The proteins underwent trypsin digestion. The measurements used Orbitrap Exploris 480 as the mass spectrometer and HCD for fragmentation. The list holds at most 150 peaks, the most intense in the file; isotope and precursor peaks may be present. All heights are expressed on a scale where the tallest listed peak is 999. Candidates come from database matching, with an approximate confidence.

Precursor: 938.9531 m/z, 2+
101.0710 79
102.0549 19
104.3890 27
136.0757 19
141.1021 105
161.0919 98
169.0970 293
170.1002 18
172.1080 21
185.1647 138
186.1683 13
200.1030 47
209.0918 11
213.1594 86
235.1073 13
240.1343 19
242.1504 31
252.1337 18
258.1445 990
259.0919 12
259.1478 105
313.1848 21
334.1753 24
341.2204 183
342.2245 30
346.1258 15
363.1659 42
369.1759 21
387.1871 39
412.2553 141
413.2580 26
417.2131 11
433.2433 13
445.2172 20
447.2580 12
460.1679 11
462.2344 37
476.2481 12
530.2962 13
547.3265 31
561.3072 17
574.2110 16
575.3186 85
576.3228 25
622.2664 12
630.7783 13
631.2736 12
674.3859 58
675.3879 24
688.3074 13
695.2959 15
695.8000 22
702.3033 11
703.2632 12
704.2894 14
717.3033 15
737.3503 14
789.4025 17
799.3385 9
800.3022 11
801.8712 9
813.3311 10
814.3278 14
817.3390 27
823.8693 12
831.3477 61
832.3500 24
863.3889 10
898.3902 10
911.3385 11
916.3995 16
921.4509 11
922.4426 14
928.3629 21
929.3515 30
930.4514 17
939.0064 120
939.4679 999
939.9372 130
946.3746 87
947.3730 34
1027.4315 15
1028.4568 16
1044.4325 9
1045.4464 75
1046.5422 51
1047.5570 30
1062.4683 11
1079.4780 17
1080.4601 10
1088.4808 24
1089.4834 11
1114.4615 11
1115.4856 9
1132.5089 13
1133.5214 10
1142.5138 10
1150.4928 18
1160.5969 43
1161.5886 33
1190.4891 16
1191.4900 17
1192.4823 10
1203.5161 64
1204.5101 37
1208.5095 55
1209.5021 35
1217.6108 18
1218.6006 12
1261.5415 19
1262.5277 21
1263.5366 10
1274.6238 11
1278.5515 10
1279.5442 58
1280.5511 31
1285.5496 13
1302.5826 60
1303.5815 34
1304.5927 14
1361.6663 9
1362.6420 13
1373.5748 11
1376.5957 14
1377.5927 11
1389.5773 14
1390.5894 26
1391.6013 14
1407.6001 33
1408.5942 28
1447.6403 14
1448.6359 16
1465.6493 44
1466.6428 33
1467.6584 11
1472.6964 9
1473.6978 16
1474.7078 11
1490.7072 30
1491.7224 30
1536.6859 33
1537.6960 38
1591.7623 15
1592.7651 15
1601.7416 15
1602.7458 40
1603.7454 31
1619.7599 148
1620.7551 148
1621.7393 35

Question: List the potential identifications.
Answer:
  VIQAYVDKENGGSEEPAA - 0.99

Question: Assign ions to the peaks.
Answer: 258.1445 (y3+) | 169.0970 (internal PA) | 341.2204 (b3+) | 1620.7551 (b15+ M+1) | 1619.7599 (b15+) | 412.2553 (b4+) | 185.1647 (a2+) | 141.1021 (internal PA-CO) | 259.1478 (y3+ M+1) | 161.0919 (y2+) | 213.1594 (b2+) | 575.3186 (b5+) | 101.0710 (imm Q) | 1203.5161 (y12+) | 831.3477 (y9+) | 1302.5826 (y13+) | 674.3859 (b6+) | 1046.5422 (b9+) | 200.1030 (internal QA) | 1465.6493 (y14+) | 1160.5969 (b10+) | 363.1659 (internal QAY) | 1602.7458 (b15-NH3+) | 387.1871 (y4+) | 1537.6960 (y15+ M+1) | 462.2344 (internal QAYV) | 1204.5101 (y12+ M+1) | 1303.5815 (y13+ M+1) | 1466.6428 (y14+ M+1) | 1536.6859 (y15+) | 242.1504 (internal IQ) | 1603.7454 (b15-NH3+ M+1) | 547.3265 (a5+) | 1491.7224 (b14+ M+1) | 342.2245 (b3+ M+1) | 1490.7072 (b14+) | 413.2580 (b4+ M+1) | 576.3228 (b5+ M+1) | 675.3879 (b6+ M+1) | 334.1753 (internal AYV) | 832.3500 (y9+ M+1) | 1088.4808 (y11+) | 313.1848 (internal IQA) | 172.1080 (internal QA-CO) | 369.1759 (y4-H2O+) | 102.0549 (imm E) | 240.1343 (y3-H2O+) | 136.0757 (imm Y) | 170.1002 (internal PA M+1) | 1217.6108 (b11+) | 789.4025 (b7+) | 1448.6359 (y14-NH3+) | 1473.6978 (b14-NH3+) | 346.1258 (internal SEE) | 1601.7416 (b15-H2O+) | 1592.7651 (a15+ M+1) | 1591.7623 (a15+) | 717.3033 (y8+) | 814.3278 (y9-NH3+) | 1447.6403 (y14-H2O+) | 737.3503 (b14-NH3++) | 1304.5927 (y13+ M+2) | 235.1073 (internal AY) | 186.1683 (a2+ M+1) | 1285.5496 (y13-NH3+) | 476.2481 (internal IQAY) | 823.8693 (y16-H2O++) | 259.0919 (internal EE) | 1467.6584 (y14+ M+2) | 1089.4834 (y11+ M+1) | 1474.7078 (b14-NH3+ M+1) | 1274.6238 (b12+) | 813.3311 (y9-H2O+) | 1472.6964 (b14-H2O+) | 1361.6663 (b13+) | 801.8712 (b15-NH3++)

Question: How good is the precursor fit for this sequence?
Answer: The calculated m/z comes out at 938.9498, for an error of +3.5 ppm.